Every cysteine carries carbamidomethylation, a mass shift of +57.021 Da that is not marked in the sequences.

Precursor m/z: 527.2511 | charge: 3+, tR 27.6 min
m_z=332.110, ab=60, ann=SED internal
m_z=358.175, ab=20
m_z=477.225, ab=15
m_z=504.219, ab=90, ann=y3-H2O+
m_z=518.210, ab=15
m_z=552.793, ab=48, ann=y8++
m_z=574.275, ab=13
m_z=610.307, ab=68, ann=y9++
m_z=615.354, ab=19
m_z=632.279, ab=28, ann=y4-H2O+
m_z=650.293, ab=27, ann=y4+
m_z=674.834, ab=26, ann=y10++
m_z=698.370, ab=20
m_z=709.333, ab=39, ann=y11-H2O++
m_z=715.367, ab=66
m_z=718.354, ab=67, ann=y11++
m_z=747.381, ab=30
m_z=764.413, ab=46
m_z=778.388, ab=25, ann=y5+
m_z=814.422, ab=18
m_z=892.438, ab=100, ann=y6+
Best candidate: GSSEDLVNKQW[Dioxidation]ER
Confidence in the match: fairly confident, 85%
Lower-ranked matches: other (doubtful, 15%)
Mods: dioxidation on W11 | Bond coverage: 7 of 12 | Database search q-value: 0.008 | Order not fixed by the main ion series: G1-S2, L6-V7, Q10-R13

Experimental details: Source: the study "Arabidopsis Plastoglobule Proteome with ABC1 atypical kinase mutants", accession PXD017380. The sample was sourced from Arabidopsis thaliana. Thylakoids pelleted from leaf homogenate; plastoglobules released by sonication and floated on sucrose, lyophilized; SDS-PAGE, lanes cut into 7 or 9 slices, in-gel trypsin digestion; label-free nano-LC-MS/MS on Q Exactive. Sample details: strain: Col-0; time: 2.5 weeks growth; medium: soil, 16 hour photoperiod. The proteins underwent trypsin digestion. Note that the instrument was Q Exactive.